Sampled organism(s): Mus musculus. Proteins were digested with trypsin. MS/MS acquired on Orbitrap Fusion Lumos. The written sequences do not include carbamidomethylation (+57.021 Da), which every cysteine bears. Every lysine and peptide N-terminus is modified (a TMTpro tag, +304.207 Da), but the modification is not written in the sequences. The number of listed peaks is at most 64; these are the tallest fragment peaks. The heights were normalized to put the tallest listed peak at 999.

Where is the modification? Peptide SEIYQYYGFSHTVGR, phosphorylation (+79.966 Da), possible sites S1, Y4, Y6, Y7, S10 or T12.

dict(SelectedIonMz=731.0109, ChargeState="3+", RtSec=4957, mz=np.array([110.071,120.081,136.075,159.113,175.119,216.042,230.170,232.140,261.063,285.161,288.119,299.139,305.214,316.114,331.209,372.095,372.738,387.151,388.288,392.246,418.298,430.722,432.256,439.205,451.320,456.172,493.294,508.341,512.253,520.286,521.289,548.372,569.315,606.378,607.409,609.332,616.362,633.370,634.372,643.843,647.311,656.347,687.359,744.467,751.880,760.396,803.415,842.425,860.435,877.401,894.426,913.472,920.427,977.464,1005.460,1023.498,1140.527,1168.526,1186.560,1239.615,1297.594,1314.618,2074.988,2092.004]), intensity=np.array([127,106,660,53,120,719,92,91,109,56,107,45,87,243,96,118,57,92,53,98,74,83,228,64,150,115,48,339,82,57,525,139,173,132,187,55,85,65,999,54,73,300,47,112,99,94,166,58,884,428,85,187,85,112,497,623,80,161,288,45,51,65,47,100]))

Site assignment: Y4 (SEIY[Phospho]QYYGFSHTVGR). Fits Y4, not Y6: b4 at 877.401, b5 at 1005.460 and y10 at 1186.560. When tested against b1 at 392.246, b2 at 521.289 and b3 at 634.372, the placement at Y4 holds and the placement at S1 does not. The evidence from b4 at 877.401, b5 at 1005.460 and y9 at 1023.498 fits Y4 and not Y7.

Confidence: secure
Assigned peaks: {"634.372": "b3", "860.435": "y8", "216.042": "Imm-Y(ph)", "136.075": "Imm-Y", "1023.498": "y9", "521.289": "b2", "1005.460": "b5", "877.401": "b4", "656.347": "y6", "1186.560": "y10", "432.256": "y4", "569.315": "y5", "803.415": "y7", "1168.526": "b6", "606.378": "a3", "110.071": "Imm-H", "175.119": "y1", "372.095": "Y[Phospho]Q internal", "977.464": "a5", "120.081": "Imm-F", "392.246": "b1", "331.209": "y3", "232.140": "y2", "305.214": "whole tag", "616.362": "b3-18", "430.722": "y8^2", "512.253": "y9^2", "1140.527": "a6", "1314.618": "y11", "842.425": "y8-18", "285.161": "y5^2", "1297.594": "y11-17", "493.294": "a2"}